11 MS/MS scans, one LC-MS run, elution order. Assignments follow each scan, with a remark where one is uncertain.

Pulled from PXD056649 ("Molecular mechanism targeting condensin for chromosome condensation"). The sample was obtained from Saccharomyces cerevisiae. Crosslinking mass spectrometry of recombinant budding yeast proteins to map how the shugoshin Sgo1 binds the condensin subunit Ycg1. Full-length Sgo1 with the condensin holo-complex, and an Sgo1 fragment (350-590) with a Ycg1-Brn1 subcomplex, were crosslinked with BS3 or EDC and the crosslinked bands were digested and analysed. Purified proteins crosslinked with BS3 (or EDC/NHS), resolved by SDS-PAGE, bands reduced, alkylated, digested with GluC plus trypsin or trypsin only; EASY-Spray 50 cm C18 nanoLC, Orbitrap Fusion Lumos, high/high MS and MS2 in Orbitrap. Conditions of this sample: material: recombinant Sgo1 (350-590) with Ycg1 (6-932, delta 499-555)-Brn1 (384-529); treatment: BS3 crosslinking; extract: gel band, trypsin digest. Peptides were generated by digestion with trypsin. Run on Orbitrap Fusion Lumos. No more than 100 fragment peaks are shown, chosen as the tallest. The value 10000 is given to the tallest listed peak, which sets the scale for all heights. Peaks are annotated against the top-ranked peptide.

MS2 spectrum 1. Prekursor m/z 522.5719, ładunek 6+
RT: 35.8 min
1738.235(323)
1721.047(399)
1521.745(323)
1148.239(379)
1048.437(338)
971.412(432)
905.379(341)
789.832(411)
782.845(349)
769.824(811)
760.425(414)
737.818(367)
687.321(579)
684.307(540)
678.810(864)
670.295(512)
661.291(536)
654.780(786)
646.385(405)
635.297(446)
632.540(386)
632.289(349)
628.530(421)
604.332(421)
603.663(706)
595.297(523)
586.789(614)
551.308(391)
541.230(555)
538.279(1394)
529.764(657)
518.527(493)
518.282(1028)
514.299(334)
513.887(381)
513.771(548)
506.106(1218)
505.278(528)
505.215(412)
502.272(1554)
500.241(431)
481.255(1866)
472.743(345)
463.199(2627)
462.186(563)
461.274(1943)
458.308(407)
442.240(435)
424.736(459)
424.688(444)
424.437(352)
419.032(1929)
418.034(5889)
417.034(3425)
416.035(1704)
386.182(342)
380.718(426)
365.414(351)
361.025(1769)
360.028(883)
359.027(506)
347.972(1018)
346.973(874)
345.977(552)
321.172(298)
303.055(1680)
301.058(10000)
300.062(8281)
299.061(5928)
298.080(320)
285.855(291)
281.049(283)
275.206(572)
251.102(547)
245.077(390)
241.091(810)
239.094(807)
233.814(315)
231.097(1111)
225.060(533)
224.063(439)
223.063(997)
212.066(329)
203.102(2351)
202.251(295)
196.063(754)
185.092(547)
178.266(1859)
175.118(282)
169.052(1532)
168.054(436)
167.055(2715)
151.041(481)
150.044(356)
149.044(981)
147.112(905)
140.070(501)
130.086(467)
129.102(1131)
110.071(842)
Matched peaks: imm. H = 110.071, y1-H2O = 129.102, y1-NH3 = 130.086, y1 = 147.112, a2 = 203.102, b2 = 231.097, y2 = 275.206, y8+++ = 321.172, y6++ = 380.718, y8-NH3++ = 472.743, y8++ = 481.255, y9-NH3++ = 529.764, y9++ = 538.279, y10-NH3++ = 586.789, y10++ = 595.297, y5 = 646.385, y12-NH3++ = 687.321, y6 = 760.425, b13++ = 769.824, b16-H2O++ = 905.379, b17++ = 971.412
Top candidate: TEDEIHEDTAHLM[Oxidation]TTSNNNSNNKNEKK (90%)
Theoretical neutral mass: 3129.3905 Da
Intensity explained: 16%
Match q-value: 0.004
Organism: Saccharomyces cerevisiae
Measured neutral mass: 3129.388 Da

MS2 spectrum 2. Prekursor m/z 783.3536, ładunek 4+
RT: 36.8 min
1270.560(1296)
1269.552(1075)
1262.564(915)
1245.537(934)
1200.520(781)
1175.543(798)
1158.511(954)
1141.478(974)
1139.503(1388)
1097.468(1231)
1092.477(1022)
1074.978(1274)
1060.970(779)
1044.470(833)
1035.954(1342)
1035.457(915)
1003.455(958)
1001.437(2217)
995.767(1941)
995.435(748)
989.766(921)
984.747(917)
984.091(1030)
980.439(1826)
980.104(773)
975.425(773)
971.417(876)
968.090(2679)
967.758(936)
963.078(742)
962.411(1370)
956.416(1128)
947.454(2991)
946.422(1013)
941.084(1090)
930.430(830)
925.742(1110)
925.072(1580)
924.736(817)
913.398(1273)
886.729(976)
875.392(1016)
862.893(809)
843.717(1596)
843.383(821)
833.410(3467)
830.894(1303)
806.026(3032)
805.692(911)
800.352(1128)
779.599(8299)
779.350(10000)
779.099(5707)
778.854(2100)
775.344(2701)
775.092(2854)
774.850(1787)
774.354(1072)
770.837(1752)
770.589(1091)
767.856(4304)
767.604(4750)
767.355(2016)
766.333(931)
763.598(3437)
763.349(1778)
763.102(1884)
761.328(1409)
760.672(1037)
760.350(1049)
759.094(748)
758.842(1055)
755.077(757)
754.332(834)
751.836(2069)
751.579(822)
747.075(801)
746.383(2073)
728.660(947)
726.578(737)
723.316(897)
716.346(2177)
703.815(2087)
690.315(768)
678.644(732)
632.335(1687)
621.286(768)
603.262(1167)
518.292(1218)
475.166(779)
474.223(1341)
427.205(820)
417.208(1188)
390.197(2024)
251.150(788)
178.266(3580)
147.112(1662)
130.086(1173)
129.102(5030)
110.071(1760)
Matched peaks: imm. H = 110.071, y1-H2O = 129.102, y1-NH3 = 130.086, y1 = 147.112, y3 = 390.197, y7++ = 417.208, b7++ = 427.205, b4 = 474.223, int TEDE = 475.166, y4 = 518.292, b5 = 603.262, y16+++ = 621.286, y5 = 632.335, y18+++ = 678.644, b12++ = 703.815, b6 = 716.346, b19+++ = 728.660, y6 = 746.383, b13-NH3++ = 751.836, b13++ = 760.350, precursor-CH4SO++++ = 767.355, precursor-CH4SO++++ isotope = 767.604, precursor-CH4SO++++ 2nd isotope = 767.856, precursor-H2O++++ = 778.854, precursor-NH3++++ = 779.099, precursor-NH3++++ isotope = 779.350, precursor-NH3++++ 2nd isotope = 779.599, y21+++ = 805.692, y15-CH4SO++ = 830.894, y7 = 833.410, y22+++ = 843.383, y22+++ isotope = 843.717, y15++ = 862.893, b15-H2O++ = 875.392, y24+++ = 924.736, y24+++ isotope = 925.072, y8-NH3 = 930.430, y8 = 947.454, y25+++ = 967.758, y25+++ isotope = 968.090, b26+++ = 995.435, b26+++ isotope = 995.767, y26+++ = 1001.437, b18++ = 1035.457, b18++ isotope = 1035.954, y9-NH3 = 1044.470, y19++ = 1074.978, b19++ = 1092.477, b9 = 1097.468, y20++ = 1139.503, y10-NH3 = 1158.511, y10 = 1175.543, y11-NH3 = 1245.537, y11 = 1262.564, b11 = 1269.552, b11 isotope = 1270.560
Top candidate: KTEDEIHEDTAHLM[Oxidation]TTSNNNSNNKNEK (99%)
Theoretical neutral mass: 3129.3905 Da
Intensity explained: 65%
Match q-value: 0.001
Organism: Saccharomyces cerevisiae
Measured neutral mass: 3129.385 Da

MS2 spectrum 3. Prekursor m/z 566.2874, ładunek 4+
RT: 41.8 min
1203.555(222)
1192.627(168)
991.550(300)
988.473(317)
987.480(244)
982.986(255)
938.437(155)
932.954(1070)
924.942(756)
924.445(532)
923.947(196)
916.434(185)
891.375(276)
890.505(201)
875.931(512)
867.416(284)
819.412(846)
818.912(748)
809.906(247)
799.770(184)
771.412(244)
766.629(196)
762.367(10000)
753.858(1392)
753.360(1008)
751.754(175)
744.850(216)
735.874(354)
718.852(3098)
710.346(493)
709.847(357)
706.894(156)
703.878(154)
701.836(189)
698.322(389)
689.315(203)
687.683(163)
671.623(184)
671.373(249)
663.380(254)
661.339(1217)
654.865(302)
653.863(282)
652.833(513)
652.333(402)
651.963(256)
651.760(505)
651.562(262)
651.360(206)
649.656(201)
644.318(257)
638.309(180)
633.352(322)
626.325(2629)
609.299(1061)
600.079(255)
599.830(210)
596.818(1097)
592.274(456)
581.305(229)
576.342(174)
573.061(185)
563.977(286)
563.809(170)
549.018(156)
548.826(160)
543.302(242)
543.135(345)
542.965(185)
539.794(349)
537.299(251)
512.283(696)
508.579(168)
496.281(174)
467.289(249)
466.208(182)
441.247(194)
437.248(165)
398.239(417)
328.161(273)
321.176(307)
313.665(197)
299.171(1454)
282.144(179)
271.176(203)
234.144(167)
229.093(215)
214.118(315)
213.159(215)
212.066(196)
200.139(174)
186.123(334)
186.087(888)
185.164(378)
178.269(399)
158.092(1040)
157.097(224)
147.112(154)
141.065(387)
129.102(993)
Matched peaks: y1-H2O = 129.102, y1 = 147.112, a2 = 158.092, int IV-CO = 185.164, b2 = 186.087, int VN-CO = 186.123, int IV = 213.159, int VN = 214.118, int NN = 229.093, y2 = 234.144, a3 = 271.176, b3-NH3 = 282.144, b3 = 299.171, y3 = 321.176, int VNN = 328.161, b4 = 398.239, y8-NH3++ = 437.248, int IVNN = 441.247, y9++ = 496.281, y14+++ = 508.579, b5 = 512.283, y10++ = 539.794, y11++ = 596.818, b6-NH3 = 609.299, b6 = 626.325, y6 = 633.352, y12-H2O++ = 652.333, y12-H2O++ isotope = 652.833, y12++ = 661.339, y13-H2O++ = 709.847, y13-NH3++ = 710.346, y13++ = 718.852, y14-H2O++ = 753.360, y14-NH3++ = 753.858, y14++ = 762.367, y15-H2O++ = 809.906, y15++ = 818.912, y15++ isotope = 819.412, y16-NH3++ = 867.416, y16++ = 875.931, y8 = 890.505, y17-H2O++ = 923.947, b9-NH3 = 924.445, y17++ = 932.954, y9 = 991.550, y11 = 1192.627
Top candidate: NAIVNNLSDENSTTRPSKSSK (99%)
Theoretical neutral mass: 2261.1248 Da
Intensity explained: 74%
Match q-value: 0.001
Organism: Saccharomyces cerevisiae
Measured neutral mass: 2261.120 Da

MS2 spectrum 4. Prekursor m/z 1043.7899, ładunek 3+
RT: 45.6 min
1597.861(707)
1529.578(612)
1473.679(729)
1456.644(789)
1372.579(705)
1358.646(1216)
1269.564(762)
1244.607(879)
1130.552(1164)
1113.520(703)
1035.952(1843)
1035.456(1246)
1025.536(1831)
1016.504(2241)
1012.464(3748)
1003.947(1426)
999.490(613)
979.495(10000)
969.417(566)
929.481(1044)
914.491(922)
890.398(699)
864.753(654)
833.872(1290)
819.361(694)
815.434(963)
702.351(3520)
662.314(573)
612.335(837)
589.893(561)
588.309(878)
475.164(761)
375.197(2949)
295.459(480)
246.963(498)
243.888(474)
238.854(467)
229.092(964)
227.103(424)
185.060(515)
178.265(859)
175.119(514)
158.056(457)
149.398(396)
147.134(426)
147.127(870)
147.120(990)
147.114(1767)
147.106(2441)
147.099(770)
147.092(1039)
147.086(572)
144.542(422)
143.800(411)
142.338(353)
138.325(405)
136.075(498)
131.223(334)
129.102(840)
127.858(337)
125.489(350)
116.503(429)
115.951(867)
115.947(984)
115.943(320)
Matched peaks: y1-H2O = 129.102, imm. Y = 136.075, y1 = 147.114, y3 = 375.197, y5 = 588.309, b7 = 662.314, y6 = 702.351, y7 = 815.434, b9 = 890.398, y8 = 929.481, y9-NH3 = 999.490, y9 = 1016.504, y10-NH3 = 1113.520, y10 = 1130.552, y11 = 1244.607, y12 = 1358.646, y13-NH3 = 1456.644, y13 = 1473.679
Top candidate: SSKGTSNNNNNYNNFDNNNSNINNVNNK (90%)
Theoretical neutral mass: 3128.3528 Da
Intensity explained: 32%
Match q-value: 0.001
Organism: Saccharomyces cerevisiae
Measured neutral mass: 3128.348 Da

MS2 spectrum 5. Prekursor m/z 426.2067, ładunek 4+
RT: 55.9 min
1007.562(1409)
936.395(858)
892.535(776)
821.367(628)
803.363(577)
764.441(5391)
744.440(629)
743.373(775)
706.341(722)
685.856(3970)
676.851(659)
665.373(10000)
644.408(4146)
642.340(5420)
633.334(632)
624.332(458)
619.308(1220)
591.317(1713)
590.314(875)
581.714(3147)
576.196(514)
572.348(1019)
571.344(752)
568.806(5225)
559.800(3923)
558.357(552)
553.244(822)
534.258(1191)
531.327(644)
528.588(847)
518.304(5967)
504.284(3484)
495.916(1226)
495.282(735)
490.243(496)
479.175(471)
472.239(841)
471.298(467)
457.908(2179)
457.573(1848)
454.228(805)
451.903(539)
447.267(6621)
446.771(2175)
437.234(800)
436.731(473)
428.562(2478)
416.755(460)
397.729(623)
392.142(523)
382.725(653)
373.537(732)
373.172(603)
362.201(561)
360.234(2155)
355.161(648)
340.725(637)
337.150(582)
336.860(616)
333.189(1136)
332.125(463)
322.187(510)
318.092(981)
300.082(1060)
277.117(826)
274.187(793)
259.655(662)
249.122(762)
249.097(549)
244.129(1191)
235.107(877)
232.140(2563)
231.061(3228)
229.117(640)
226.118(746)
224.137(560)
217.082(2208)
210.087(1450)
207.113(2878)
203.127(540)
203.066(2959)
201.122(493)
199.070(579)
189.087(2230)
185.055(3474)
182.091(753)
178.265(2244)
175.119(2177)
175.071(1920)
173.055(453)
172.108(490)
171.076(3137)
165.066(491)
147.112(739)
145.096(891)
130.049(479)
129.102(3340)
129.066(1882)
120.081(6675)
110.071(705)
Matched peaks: imm. F = 120.081, y3-NH3++ = 172.108, int DS-CO = 175.071, y1 = 175.119, int DS-H2O = 185.055, a2 = 189.087, b2-H2O = 199.070, int DS = 203.066, int SF-CO = 207.113, b2 = 217.082, y4++ = 224.137, int DD = 231.061, y2 = 232.140, int SF = 235.107, int DK = 244.129, int FE-CO = 249.122, y5++ = 259.655, int FE = 277.117, int DDS-H2O = 300.082, int DDS = 318.092, y6++ = 333.189, int EDK-H2O = 355.161, y3 = 360.234, int EDK = 373.172, y7++ = 382.725, int FED = 392.142, y11+++ = 428.562, y8++ = 446.771, y4 = 447.267, y12+++ = 457.573, y12+++ isotope = 457.908, int EDKV = 472.239, int DSFE = 479.175, y9-H2O++ = 495.282, y13+++ = 495.916, y9++ = 504.284, y5 = 518.304, y14+++ = 534.258, y10-H2O++ = 559.800, y10++ = 568.806, y11-H2O++ = 633.334, y11++ = 642.340, y6 = 665.373, y12-H2O++ = 676.851, y12++ = 685.856, y13++ = 743.373, y7 = 764.441, y8 = 892.535, y9 = 1007.562
Top candidate: TDDSFEDKVFASKGR (99%)
Theoretical neutral mass: 1700.8006 Da
Intensity explained: 69%
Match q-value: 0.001
Organism: Saccharomyces cerevisiae
Measured neutral mass: 1700.798 Da

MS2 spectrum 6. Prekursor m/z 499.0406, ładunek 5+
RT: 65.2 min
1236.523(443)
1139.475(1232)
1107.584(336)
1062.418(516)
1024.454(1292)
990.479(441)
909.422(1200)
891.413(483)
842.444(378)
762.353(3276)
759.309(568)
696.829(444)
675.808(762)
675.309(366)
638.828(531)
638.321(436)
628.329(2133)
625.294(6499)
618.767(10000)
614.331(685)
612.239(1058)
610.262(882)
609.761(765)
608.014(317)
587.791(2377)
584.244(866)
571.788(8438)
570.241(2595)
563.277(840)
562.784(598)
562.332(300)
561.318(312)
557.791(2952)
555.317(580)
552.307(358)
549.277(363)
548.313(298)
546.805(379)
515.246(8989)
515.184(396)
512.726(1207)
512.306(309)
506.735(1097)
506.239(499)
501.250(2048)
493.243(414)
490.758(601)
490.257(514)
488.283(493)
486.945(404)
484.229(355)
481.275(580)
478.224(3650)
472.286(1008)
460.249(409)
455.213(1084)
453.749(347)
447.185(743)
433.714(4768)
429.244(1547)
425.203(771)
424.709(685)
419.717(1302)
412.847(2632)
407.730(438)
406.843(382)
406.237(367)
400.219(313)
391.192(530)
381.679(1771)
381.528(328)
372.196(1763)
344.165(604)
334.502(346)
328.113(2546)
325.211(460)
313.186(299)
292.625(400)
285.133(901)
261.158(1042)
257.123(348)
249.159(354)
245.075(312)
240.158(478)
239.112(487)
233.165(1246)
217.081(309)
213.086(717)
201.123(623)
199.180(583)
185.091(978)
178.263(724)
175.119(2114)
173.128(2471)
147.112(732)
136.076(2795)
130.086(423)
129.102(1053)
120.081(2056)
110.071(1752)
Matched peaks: imm. H = 110.071, imm. F = 120.081, imm. Y = 136.076, y1 = 175.119, int PD-CO = 185.091, int PD = 213.086, int DT = 217.081, int TH = 239.112, int FH = 285.133, int PDD = 328.113, b9+++ = 381.528, y6++ = 381.679, y3 = 391.192, y10+++ = 412.847, b7-H2O++ = 424.709, b7-NH3++ = 425.203, b7++ = 433.714, y7++ = 455.213, y4 = 478.224, b8-H2O++ = 506.239, b8-NH3++ = 506.735, y8++ = 512.726, b8++ = 515.246, b9-H2O++ = 562.784, b9-NH3++ = 563.277, y9++ = 570.241, b9++ = 571.788, y10-H2O++ = 609.761, y10-H2O++ isotope = 610.262, int PDDFH = 612.239, y10++ = 618.767, y5 = 625.294, b10++ = 628.329, y11++ = 675.309, int PDDFHF = 759.309, y6 = 762.353, y7-H2O = 891.413, y7 = 909.422, y8 = 1024.454, y9 = 1139.475, y10 = 1236.523
Top candidate: NRKNDTHYLLPDDFHFSTDR (99%)
Theoretical neutral mass: 2490.1676 Da
Intensity explained: 68%
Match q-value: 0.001
Organism: Saccharomyces cerevisiae
Measured neutral mass: 2490.167 Da

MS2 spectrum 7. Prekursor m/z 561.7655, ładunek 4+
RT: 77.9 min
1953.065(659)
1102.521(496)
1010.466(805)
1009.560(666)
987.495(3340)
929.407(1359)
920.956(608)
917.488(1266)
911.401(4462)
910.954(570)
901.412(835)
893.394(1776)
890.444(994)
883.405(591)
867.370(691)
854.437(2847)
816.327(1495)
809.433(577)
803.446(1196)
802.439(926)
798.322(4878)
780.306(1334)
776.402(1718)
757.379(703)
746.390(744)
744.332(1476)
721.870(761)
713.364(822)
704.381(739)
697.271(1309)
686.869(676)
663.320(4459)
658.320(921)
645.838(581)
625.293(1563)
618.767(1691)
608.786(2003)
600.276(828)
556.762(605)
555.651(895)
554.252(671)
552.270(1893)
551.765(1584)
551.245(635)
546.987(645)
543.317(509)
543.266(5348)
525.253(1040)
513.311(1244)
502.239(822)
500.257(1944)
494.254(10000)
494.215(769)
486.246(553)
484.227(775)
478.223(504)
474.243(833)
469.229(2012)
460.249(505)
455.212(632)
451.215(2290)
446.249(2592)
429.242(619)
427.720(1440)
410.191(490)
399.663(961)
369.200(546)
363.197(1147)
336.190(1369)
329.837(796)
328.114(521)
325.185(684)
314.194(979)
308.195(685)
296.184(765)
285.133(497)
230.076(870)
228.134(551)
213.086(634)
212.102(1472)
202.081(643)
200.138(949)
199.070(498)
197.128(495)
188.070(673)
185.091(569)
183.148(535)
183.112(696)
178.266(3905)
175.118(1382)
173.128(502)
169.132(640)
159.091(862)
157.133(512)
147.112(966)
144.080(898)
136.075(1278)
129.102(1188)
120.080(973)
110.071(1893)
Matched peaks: imm. H = 110.071, imm. F = 120.080, imm. Y = 136.075, imm. W = 159.091, y1 = 175.118, int DP-CO = 185.091, int NI-CO = 200.138, int ND-CO = 202.081, int PN = 212.102, int DP = 213.086, int NI = 228.134, int ND = 230.076, int FH = 285.133, int PNI = 325.185, y8+++ = 329.837, y3 = 363.197, b6-H2O++ = 399.663, y8++ = 494.254, y4 = 500.257, y9++ = 551.765, y9++ isotope = 552.270, y10-NH3++ = 600.276, y10++ = 608.786, y11++ = 658.320, y5 = 663.320, b5-H2O = 697.271, y6 = 776.402, b6-H2O = 798.322, b6 = 816.327, y7 = 890.444, a7 = 901.412, b7-H2O = 911.401, b7 = 929.407, y8 = 987.495, b8-H2O = 1010.466, y9 = 1102.521
Top candidate: EWFHDTLVNDPNIYHTSR (99%)
Theoretical neutral mass: 2243.0396 Da
Intensity explained: 48%
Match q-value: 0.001
Organism: Saccharomyces cerevisiae
Measured neutral mass: 2243.033 Da

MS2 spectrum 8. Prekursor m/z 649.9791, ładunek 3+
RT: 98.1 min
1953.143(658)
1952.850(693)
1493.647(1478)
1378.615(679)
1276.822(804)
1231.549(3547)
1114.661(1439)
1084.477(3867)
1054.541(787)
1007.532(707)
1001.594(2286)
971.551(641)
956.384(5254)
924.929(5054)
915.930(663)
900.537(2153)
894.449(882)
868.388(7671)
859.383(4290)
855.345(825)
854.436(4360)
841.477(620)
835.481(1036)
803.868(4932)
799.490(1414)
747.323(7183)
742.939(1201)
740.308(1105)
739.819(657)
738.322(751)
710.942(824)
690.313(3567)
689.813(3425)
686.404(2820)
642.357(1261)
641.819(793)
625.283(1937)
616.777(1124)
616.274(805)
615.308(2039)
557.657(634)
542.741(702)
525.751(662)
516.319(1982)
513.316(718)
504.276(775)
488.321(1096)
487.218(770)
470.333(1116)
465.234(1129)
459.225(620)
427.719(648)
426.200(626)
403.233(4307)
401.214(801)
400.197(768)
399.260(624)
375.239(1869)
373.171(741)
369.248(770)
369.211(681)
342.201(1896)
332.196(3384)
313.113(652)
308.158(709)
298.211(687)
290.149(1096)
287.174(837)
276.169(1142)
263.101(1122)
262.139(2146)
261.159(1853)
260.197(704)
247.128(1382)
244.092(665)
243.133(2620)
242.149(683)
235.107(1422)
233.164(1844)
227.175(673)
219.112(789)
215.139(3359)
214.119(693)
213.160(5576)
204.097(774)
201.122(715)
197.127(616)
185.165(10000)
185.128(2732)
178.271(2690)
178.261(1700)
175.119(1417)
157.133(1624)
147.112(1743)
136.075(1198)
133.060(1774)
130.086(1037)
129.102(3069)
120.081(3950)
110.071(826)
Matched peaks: imm. F = 120.081, y1-H2O = 129.102, y1-NH3 = 130.086, y1 = 147.112, a2 = 185.165, b2 = 213.160, int LE-CO = 215.139, int SF = 235.107, int LE = 243.133, y2 = 262.139, int DF = 263.101, int FK = 276.169, b3 = 342.201, y3-H2O = 373.171, y9++ = 542.741, y10++ = 616.274, y10++ isotope = 616.777, y5 = 625.283, y11++ = 689.813, y11++ isotope = 690.313, y12-H2O++ = 738.322, y6 = 740.308, y12++ = 747.323, y13++ = 803.868, y14-H2O++ = 859.383, y14++ = 868.388, y15-H2O++ = 915.930, y15++ = 924.929, y8 = 956.384, y9 = 1084.477, y10 = 1231.549, y11 = 1378.615, y12 = 1493.647
Top candidate: VLEIDFFKTDDSFEDK (99%)
Theoretical neutral mass: 1946.9149 Da
Intensity explained: 54%
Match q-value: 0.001
Organism: Saccharomyces cerevisiae
Measured neutral mass: 1946.915 Da

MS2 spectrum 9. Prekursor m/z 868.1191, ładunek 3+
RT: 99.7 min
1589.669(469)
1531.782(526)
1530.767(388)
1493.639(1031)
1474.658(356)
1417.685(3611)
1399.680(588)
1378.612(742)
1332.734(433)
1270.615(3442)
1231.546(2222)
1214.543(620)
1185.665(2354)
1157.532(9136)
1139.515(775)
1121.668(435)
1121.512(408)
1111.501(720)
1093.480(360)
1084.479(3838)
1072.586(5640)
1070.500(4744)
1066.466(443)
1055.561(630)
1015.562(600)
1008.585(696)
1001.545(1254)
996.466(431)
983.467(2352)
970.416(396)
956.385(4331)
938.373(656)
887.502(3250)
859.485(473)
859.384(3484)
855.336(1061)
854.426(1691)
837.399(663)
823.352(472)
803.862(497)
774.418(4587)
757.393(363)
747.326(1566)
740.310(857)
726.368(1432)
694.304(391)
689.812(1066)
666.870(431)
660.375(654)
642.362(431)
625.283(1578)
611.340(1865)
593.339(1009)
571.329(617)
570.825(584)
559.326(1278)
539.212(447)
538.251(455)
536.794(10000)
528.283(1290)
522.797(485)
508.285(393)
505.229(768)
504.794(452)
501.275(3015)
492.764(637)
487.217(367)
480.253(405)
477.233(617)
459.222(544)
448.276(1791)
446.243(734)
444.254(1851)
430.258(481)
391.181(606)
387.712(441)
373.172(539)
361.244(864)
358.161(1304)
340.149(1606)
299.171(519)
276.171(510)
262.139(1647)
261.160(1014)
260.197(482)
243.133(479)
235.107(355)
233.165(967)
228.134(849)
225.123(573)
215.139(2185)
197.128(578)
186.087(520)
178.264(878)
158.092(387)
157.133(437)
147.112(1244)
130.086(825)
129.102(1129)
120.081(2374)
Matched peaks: imm. F = 120.081, y1-NH3 = 158.092, y8++ = 480.253, y9-NH3++ = 528.283, y9++ = 536.794, y10++ = 593.339, y11++ = 666.870, y9-NH3 = 1055.561, y9 = 1072.586, y10 = 1185.665, b11 = 1270.615, y11 = 1332.734, b12-H2O = 1399.680, b12 = 1417.685, b13 = 1530.767, b13 isotope = 1531.782
Top candidate: IIRQEPSDSPM[Oxidation]FIINRNTGEIR (60%)
Measured neutral mass: 2601.335 Da

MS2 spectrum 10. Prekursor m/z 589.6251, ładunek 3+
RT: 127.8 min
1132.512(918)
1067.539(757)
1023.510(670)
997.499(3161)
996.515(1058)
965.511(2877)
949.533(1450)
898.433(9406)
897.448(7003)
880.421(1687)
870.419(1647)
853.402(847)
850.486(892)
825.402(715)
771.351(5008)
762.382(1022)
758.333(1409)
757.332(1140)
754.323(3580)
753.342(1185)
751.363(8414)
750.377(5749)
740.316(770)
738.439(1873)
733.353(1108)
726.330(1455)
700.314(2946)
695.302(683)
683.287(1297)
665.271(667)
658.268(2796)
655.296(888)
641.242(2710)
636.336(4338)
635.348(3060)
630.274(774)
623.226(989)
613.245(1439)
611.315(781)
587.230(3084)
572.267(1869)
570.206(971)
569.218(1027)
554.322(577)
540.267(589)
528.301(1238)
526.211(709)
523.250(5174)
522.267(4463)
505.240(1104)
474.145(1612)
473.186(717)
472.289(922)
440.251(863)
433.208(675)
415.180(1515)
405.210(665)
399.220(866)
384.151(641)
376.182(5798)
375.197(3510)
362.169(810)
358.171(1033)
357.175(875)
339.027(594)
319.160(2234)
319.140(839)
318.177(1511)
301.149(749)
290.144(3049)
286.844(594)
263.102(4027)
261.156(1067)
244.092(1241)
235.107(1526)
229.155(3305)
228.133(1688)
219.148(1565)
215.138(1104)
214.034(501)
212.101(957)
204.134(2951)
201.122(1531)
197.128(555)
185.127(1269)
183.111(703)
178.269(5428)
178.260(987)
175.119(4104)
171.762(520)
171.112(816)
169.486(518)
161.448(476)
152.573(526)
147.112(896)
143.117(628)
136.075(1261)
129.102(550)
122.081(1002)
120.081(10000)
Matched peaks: imm. F = 120.081, y1-H2O = 129.102, y1 = 147.112, y2 = 204.134, b2 = 228.133, y3-NH3 = 301.149, y3 = 318.177, int FGN = 319.140, b3 = 357.175, y4-NH3 = 358.171, int VFD = 362.169, y4 = 375.197, int DLAV = 399.220, int DDLA = 415.180, int AVFD = 433.208, int EDDL = 473.186, int NEDD = 474.145, y5-NH3 = 505.240, y5 = 522.267, b5-H2O = 569.218, b5-NH3 = 570.206, b5 = 587.230, y6 = 635.348, b6-NH3 = 683.287, b6 = 700.314, y7-NH3 = 733.353, y7 = 750.377, b7-H2O = 753.342, b7-NH3 = 754.323, b7 = 771.351, b8-NH3 = 853.402, b8 = 870.419, y8-NH3 = 880.421, y8 = 897.448, y9 = 996.515, y10 = 1067.539, b10 = 1132.512
Top candidate: LNEDDLAVFDLFGNGK (99%)
Theoretical neutral mass: 1765.8523 Da
Intensity explained: 41%
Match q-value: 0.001
Organism: Saccharomyces cerevisiae
Measured neutral mass: 1765.853 Da

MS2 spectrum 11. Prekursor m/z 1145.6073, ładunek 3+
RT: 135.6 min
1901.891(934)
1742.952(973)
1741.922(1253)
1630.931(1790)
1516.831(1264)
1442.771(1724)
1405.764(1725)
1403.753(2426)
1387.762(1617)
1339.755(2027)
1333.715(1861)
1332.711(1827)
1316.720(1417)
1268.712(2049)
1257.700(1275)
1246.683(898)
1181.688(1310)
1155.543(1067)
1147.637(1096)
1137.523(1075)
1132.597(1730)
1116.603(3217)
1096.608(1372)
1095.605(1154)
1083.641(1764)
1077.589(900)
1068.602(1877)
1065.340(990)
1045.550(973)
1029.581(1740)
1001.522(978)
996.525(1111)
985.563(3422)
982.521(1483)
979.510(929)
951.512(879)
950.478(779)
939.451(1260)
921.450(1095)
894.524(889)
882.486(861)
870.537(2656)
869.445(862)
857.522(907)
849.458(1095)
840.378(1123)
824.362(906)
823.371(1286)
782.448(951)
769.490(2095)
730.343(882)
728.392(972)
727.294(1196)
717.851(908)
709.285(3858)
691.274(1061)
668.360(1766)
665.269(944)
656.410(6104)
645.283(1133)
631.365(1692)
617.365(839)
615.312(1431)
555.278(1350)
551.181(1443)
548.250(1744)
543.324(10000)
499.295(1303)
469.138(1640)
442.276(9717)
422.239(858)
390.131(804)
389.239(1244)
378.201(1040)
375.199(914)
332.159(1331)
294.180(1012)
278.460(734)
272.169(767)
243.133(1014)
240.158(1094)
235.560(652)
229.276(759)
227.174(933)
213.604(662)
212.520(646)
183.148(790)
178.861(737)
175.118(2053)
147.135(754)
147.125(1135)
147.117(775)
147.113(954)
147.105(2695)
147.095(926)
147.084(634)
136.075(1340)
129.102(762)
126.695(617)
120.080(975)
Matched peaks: imm. Y = 136.075, y1 = 175.118, y5++ = 272.169, y4 = 442.276, y5 = 543.324, int PLTEN = 555.278, y6 = 656.410, int PLTENI = 668.360, b6-H2O = 709.285, b6 = 727.294, y7 = 769.490, b7 = 840.378, y8 = 870.537, b8 = 939.451, y9 = 985.563, y10 = 1116.603, y12 = 1316.720, y13 = 1387.762
Top candidate: SSYM[Oxidation]LELVNTPLTENILIASLMDTLITPAVR (90%)
Theoretical neutral mass: 3433.8088 Da
Intensity explained: 37%
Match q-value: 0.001
Organism: Saccharomyces cerevisiae
Measured neutral mass: 3433.800 Da